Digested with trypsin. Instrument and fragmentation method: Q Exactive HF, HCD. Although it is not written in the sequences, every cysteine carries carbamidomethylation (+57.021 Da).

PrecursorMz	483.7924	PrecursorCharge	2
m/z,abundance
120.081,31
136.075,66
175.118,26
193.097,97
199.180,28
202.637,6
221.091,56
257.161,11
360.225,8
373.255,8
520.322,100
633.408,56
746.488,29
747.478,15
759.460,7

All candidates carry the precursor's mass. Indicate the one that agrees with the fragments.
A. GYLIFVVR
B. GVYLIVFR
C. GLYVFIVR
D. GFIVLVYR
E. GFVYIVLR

Candidate A: GYLIFVVR.

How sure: 99%
Fragment matches:
y1	175.118
y3	373.255
y4	520.322
y5	633.408
y6	746.488
b2	221.091
y2-17	257.161
a2	193.097
internal IFV	360.225
imm. F	120.081
imm. Y	136.075